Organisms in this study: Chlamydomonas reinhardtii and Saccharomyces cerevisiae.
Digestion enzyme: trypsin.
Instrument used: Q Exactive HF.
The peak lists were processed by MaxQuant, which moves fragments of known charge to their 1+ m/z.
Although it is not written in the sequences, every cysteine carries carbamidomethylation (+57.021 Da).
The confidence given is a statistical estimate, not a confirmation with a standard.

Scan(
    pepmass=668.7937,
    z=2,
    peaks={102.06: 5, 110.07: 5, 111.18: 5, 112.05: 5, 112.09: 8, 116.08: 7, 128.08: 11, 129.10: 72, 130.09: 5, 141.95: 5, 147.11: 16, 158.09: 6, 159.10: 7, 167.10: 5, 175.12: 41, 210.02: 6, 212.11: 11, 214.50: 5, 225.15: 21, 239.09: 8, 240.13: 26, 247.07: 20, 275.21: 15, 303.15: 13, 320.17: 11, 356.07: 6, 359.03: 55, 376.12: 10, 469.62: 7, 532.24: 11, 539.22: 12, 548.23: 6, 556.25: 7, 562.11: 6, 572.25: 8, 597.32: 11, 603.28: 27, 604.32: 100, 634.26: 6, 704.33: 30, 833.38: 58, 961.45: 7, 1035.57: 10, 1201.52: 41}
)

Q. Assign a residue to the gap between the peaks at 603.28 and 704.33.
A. For a gap of 101.05, the match is threonine (T), with residue mass 101.05.

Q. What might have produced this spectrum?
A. MDEKETANGGER
Match probability: 0.99

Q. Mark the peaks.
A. 112.09 R-NH3 immonium; 158.09 y1-NH3; 175.12 y1; 247.07 b2; 376.12 b3; 532.24 y5; 603.28 y6; 704.33 y7; 833.38 y8